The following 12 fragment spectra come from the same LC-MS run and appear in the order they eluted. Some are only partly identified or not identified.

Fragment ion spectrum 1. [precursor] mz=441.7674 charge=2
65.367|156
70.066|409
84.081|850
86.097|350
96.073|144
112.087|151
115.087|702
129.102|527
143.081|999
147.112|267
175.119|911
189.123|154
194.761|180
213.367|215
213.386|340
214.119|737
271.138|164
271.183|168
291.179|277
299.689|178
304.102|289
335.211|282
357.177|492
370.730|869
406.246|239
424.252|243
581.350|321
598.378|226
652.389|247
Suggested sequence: AAAAGPIRR
Conf.: 95%
Assignments: immonium P = 70.066, immonium L/I = 86.097, immonium R-17 = 112.087, a2 = 115.087, b2 = 143.081, y1 = 175.119, b3 = 214.119, int. AAAG = 271.138, y4^2 = 271.183, y5-17^2 = 291.179, y5^2 = 299.689, y6^2 = 335.211, y7^2 = 370.730, y8^2 = 406.246, y5-17 = 581.350, y5 = 598.378, y6-17 = 652.389

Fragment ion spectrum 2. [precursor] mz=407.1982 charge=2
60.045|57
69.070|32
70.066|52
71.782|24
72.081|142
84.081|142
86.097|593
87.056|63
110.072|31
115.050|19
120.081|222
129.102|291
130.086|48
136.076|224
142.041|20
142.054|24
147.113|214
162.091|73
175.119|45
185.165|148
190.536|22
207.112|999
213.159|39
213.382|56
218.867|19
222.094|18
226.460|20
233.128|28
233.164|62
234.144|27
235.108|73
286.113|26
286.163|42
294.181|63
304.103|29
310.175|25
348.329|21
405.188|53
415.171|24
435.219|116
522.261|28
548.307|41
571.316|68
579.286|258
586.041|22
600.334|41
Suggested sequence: SFGGGGGFK
Conf.: 80%
Alternative assignments: anything else (20%)
Assignments: a1 = 60.045, immonium K-17 = 84.081, int. GG-28 = 87.056, int. GG = 115.050, immonium F = 120.081, y1-18 = 129.102, y1-17 = 130.086, y1 = 147.113, a2 = 207.112, y5^2 = 233.128, b2 = 235.108, y2 = 294.181, y6 = 522.261, y7 = 579.286

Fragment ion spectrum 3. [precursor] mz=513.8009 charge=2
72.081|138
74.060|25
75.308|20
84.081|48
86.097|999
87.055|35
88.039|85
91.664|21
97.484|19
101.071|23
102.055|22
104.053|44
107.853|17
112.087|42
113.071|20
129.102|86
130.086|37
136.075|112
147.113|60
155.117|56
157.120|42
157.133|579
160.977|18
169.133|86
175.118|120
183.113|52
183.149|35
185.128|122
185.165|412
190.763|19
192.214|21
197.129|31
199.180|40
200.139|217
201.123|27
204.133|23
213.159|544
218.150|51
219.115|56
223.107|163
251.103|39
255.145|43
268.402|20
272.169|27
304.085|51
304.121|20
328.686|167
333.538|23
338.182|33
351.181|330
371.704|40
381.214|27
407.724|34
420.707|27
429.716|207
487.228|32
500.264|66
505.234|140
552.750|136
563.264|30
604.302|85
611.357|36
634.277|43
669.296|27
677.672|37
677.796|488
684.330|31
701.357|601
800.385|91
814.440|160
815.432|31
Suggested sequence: VILPVSNER
Conf.: 85%
Alternative assignments: anything else (15%)
Assignments: immonium V = 72.081, immonium L/I = 86.097, immonium N = 87.055, immonium E = 102.055, immonium R-17 = 112.087, int. PV-28 = 169.133, y1 = 175.118, a2 = 185.165, int. PV = 197.129, b2 = 213.159, y6^2 = 351.181, y7^2 = 407.724, y4-18 = 487.228, y4 = 505.234, y5 = 604.302, y6-17 = 684.330, y6 = 701.357, y7 = 814.440

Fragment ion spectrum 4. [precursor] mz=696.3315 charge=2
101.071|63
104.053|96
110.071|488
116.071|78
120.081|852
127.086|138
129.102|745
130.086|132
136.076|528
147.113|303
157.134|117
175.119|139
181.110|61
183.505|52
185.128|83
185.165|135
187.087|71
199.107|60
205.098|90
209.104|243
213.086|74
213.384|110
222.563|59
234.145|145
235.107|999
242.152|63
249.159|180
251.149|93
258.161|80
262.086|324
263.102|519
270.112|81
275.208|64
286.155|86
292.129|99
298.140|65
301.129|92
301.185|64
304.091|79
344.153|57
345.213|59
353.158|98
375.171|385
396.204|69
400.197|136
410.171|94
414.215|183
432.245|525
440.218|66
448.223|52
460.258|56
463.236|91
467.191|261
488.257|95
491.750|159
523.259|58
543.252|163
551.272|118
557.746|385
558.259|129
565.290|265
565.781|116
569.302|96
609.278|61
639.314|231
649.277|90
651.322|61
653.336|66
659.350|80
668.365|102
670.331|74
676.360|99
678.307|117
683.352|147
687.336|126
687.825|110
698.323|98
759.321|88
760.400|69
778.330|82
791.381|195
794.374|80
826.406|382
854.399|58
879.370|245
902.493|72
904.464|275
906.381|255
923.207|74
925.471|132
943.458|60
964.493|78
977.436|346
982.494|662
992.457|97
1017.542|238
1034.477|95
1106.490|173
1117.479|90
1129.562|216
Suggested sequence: VWNITEGSQDDK
Conf.: 70%
Alternative assignments: anything else (30%)
Assignments: immonium Q = 101.071, y1-18 = 129.102, y1-17 = 130.086, y1 = 147.113, a2 = 258.161, b2 = 286.155, b3 = 400.197, y6 = 649.277, y7 = 778.330, y8 = 879.370, y9 = 992.457, y10 = 1106.490

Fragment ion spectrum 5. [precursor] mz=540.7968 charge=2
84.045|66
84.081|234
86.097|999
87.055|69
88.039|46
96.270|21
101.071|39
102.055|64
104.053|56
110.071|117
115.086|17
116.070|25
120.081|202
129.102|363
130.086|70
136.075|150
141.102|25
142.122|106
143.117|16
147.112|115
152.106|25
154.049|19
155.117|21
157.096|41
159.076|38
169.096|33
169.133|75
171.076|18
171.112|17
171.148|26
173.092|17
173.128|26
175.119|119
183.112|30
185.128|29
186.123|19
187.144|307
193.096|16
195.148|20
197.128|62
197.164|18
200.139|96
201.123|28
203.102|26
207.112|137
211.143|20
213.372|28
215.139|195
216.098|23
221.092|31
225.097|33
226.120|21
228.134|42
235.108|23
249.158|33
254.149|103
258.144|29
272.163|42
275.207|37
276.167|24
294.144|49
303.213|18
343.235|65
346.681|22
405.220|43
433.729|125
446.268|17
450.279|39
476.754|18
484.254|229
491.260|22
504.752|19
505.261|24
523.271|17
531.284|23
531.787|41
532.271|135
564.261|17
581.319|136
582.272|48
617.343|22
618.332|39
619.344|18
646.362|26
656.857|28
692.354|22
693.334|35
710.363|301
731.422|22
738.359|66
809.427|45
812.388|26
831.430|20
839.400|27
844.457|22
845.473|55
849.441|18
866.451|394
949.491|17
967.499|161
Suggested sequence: KLEEFMKR
Conf.: 85%
Alternative assignments: anything else (15%)
Assignments: immonium E-18 = 84.045, immonium K-17 = 84.081, immonium L/I = 86.097, immonium E = 102.055, immonium M = 104.053, immonium F = 120.081, y1 = 175.119, y2 = 303.213, a3 = 343.235, y5-18^2 = 346.681, y7^2 = 476.754, parent-18^2 = 531.787, y4 = 581.319, y5-18 = 692.354, y5-17 = 693.334, y5 = 710.363, y6 = 839.400

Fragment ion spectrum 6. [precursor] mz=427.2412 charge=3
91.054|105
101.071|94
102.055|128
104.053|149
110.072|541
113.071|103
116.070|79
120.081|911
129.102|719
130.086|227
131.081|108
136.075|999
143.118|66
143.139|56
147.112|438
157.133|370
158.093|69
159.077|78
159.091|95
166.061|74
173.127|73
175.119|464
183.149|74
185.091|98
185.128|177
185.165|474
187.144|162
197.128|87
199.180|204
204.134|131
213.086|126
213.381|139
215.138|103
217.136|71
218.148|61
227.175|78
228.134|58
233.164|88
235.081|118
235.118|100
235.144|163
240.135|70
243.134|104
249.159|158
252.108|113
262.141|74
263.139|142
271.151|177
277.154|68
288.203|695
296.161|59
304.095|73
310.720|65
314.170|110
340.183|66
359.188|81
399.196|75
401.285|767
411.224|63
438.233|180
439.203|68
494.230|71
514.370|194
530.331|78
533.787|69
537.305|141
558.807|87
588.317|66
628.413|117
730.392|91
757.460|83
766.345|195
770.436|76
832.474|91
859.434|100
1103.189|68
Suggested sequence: GTNHLENLLLR
Conf.: 95%
Assignments: immonium E = 102.055, immonium H = 110.072, a2 = 131.081, y1-17 = 158.093, b2 = 159.077, y1 = 175.119, y2 = 288.203, y3 = 401.285, y4 = 514.370, y5 = 628.413, y6 = 757.460, b7 = 766.345

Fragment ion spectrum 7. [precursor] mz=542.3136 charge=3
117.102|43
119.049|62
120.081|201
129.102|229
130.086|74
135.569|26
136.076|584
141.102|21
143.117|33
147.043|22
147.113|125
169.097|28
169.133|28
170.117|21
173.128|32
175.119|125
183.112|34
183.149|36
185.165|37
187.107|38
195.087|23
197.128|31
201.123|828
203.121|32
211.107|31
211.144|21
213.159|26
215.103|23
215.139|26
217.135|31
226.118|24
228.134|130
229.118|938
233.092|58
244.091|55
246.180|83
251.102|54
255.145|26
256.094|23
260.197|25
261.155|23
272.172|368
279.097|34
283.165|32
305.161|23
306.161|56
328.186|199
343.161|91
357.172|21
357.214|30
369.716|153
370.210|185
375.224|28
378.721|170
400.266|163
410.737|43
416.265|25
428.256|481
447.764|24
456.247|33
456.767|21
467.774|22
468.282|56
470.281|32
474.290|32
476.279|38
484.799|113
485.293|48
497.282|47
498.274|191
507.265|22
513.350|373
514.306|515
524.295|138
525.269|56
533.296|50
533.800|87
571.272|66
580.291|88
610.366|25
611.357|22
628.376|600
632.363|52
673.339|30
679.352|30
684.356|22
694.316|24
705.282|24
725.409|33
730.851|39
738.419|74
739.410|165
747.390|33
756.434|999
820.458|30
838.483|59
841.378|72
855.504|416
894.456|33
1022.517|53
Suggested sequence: none found

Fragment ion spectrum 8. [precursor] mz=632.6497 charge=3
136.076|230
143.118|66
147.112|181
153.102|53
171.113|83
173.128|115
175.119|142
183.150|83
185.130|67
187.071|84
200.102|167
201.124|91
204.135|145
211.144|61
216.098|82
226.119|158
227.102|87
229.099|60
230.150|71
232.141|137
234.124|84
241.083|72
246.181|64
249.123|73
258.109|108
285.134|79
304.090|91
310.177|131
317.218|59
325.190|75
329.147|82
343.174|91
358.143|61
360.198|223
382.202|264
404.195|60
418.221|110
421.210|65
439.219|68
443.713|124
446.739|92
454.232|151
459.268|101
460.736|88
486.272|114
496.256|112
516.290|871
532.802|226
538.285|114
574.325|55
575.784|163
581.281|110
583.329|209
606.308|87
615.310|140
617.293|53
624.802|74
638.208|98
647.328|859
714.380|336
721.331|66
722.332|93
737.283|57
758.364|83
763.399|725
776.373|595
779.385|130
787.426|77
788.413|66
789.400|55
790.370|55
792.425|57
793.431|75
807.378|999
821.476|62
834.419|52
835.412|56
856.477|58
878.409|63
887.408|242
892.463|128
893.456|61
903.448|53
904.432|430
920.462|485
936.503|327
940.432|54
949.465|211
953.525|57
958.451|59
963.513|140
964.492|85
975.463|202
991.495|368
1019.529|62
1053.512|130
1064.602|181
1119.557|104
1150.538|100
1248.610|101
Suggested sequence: EFKVEVSQGEPQVEYK
Conf.: 90%
Assignments: immonium Y = 136.076, y1 = 147.112, a2 = 249.123, y2 = 310.177, y6^2 = 382.202, y3-18 = 421.210, y3 = 439.219, b4-18 = 486.272, y4 = 538.285, b5-18 = 615.310, b6-18 = 714.380, y6 = 763.399, y8 = 949.465
Likely co-fragmented peptide: NFRYPEIAQEMGVQGR, 3+, precursor 632.32. Ions: y1 = 175.119, y2 = 232.141, y3 = 360.198, b3 = 418.221, y4 = 459.268, y5 = 516.290, b4 = 581.281, y6 = 647.328, y7 = 776.373, b6 = 807.378, y8 = 904.432, b7 = 920.462, y9 = 975.463, b8 = 991.495, b9 = 1119.557

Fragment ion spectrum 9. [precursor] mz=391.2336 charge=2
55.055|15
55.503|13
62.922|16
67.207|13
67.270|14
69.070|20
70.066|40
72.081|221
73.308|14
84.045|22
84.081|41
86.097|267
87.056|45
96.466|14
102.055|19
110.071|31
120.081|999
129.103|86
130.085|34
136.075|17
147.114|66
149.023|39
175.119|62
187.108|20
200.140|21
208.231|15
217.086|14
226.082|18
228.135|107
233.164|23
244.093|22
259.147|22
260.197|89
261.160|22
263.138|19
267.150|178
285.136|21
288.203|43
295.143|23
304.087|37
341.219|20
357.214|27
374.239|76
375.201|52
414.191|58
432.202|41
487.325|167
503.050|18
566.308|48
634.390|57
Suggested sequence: FFGGLLK
Conf.: 50%
Alternative assignments: anything else (50%)
Assignments: immonium K-17 = 84.081, immonium L/I = 86.097, immonium F = 120.081, y1-18 = 129.103, y1-17 = 130.085, y1 = 147.114, int. GGL = 228.135, y2 = 260.197, a2 = 267.150, b2 = 295.143, int. GGLL = 341.219, int. FGGL = 375.201, y5 = 487.325, y6 = 634.390

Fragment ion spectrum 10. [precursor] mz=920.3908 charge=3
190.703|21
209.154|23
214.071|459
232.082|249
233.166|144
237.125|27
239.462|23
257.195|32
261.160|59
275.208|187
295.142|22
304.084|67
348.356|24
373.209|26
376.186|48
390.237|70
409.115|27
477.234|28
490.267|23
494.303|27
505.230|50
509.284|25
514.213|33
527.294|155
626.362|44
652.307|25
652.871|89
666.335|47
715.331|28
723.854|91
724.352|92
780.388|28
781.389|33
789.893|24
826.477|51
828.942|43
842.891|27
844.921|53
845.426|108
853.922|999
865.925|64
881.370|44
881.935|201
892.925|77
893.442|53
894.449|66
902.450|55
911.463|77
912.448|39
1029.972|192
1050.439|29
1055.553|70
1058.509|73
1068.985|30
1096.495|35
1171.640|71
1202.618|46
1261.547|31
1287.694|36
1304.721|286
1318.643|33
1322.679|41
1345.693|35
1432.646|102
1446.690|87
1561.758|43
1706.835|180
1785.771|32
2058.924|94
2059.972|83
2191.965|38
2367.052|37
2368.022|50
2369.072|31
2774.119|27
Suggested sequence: unknown

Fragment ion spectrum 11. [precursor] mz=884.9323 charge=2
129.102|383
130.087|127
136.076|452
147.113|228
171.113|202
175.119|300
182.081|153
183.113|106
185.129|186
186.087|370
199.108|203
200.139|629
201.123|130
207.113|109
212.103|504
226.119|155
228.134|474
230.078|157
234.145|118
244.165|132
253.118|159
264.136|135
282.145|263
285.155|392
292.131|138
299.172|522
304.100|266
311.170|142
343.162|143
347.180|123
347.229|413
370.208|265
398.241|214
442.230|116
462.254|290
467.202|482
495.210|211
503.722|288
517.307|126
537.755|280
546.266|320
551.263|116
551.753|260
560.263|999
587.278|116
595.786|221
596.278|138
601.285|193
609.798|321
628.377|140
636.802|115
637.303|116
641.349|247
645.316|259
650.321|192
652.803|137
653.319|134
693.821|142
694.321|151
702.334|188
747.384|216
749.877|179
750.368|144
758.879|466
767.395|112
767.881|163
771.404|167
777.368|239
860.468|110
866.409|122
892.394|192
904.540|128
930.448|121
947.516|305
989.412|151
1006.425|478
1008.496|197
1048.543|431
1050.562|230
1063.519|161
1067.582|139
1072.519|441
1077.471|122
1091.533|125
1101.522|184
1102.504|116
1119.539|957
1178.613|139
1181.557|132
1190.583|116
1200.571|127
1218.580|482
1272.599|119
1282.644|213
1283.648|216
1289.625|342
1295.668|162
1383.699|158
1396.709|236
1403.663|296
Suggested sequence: GGNHTPNVDNIVANIAY
Conf.: 98%
Assignments: immonium Y = 136.076, y1 = 182.081, y2 = 253.118, int. VAN = 285.155, int. ANI = 299.172, int. PNV = 311.170, int. DNI = 343.162, int. ANIA = 370.208, int. NIVA = 398.241, int. VDNI = 442.230, b5 = 467.202, b10-17^2 = 495.210, b10^2 = 503.722, b11-18^2 = 551.263, b11-17^2 = 551.753, b11^2 = 560.263, b12-17^2 = 601.285, b12^2 = 609.798, b13-17^2 = 636.802, b13-17^2 13C = 637.303, b13^2 = 645.316, b14-17^2 = 693.821, b14-17^2 13C = 694.321, b14^2 = 702.334, b15-18^2 = 749.877, b15-17^2 = 750.368, b15^2 = 758.879, b8 = 777.368, b9 = 892.394, b10-17 = 989.412, b10 = 1006.425, b11-18 = 1101.522, b11-17 = 1102.504, b12-18 = 1200.571, b12 = 1218.580, b13-17 = 1272.599, b13 = 1289.625, b14 = 1403.663

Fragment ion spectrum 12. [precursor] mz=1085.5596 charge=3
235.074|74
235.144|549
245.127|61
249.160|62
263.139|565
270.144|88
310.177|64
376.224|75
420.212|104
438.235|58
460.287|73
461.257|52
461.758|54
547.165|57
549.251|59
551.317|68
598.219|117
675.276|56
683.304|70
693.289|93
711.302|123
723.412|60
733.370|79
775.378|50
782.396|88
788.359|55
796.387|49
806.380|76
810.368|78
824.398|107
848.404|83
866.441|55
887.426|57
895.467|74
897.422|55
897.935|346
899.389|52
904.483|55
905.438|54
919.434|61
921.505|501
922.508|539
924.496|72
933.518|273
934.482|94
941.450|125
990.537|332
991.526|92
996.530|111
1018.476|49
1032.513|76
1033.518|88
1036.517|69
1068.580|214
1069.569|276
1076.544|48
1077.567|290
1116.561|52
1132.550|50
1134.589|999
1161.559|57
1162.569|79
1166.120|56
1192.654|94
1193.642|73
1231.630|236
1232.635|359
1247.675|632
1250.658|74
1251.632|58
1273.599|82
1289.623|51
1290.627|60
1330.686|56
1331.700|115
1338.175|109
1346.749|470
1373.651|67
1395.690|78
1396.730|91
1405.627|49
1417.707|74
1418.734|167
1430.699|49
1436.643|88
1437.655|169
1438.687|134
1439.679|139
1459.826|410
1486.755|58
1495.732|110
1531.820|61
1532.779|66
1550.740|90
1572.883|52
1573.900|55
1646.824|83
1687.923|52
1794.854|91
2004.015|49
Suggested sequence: not identified

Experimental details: Source organism: Maribacter sp. MAR_2009_72. Recorded for this sample: strain: MAR_2009_72 (DSM 29384); material: cells; medium: HaHa_100V with 0.3 g/L casamino acids; treatment: galactose; dose: 2 g/L; time: harvest at OD600 0.25. Cleavage enzyme: trypsin. Instrument and fragmentation method: Q Exactive HF, HCD.